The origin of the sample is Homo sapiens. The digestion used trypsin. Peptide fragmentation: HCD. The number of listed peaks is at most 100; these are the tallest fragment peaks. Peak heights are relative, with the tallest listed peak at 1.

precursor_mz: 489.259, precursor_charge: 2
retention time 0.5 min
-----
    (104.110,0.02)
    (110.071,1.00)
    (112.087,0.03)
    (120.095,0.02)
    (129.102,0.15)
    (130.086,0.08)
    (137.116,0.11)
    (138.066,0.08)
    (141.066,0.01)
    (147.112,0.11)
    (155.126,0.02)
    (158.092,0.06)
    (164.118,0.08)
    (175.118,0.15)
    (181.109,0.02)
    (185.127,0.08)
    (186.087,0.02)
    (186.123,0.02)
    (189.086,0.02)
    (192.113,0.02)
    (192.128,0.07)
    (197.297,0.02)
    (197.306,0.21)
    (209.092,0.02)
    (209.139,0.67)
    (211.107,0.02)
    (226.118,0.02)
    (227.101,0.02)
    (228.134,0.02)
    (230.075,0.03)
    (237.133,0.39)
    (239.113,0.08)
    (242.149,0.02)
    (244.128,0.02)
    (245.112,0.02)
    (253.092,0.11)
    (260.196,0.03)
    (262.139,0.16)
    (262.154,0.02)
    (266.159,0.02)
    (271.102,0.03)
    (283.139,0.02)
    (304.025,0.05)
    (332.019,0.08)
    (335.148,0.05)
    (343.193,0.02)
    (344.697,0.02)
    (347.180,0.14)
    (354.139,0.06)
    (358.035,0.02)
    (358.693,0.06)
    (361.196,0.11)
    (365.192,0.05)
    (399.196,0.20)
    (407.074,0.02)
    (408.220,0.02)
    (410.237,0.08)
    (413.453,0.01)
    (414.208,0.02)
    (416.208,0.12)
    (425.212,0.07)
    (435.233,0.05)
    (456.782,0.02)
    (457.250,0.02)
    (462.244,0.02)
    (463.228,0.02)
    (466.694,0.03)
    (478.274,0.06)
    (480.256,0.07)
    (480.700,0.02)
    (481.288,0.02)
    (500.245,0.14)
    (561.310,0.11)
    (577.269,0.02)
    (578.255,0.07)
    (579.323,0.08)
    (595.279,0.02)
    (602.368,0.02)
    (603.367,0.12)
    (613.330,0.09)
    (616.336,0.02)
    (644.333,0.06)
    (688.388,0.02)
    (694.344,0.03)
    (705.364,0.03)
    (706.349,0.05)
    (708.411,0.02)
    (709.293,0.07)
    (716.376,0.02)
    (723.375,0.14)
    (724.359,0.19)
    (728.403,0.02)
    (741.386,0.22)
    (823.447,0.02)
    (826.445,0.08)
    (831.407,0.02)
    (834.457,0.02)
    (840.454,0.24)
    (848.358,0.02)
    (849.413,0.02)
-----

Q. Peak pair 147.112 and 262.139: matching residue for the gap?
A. The gap amounts to 115.027; the matching residue is aspartate (D) at residue mass 115.027.

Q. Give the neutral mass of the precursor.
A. 976.503 Da, which is the difference m/z − 1.00728 multiplied by 2.

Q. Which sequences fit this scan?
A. HVQLTHDK (99%)

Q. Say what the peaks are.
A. imm H at 110.071; y1-H2O+ at 129.102; y1-NH3+ at 130.086; y1+ at 147.112; a2+ at 209.139; int VQ at 228.134; b2+ at 237.133; int TH at 239.113; int QL at 242.149; y2-H2O+ at 244.128; y2-NH3+ at 245.112; int HD at 253.092; y2+ at 262.139; int QLT at 343.193; b3-H2O+ at 347.180; int THD at 354.139; b6++ at 358.693; b3+ at 365.192; y3+ at 399.196; b7++ at 416.208; b4+ at 478.274; precursor-H2O++ at 480.256; y4+ at 500.245; b5-H2O+ at 561.310; b5+ at 579.323; y5+ at 613.330; a6+ at 688.388; b6+ at 716.376; y6-H2O+ at 723.375; y6-NH3+ at 724.359; y6+ at 741.386; b7+ at 831.407; y7+ at 840.454

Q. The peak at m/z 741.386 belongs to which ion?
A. It is y6+ at m/z 741.386: the last 6 residues (QLTHDK), charge 1+.

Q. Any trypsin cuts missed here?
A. No, none.

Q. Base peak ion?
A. The ion imm H accounts for m/z 110.071: the immonium ion of histidine.

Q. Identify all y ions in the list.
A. y1, y2, y3, y4, y5, y6 and y7.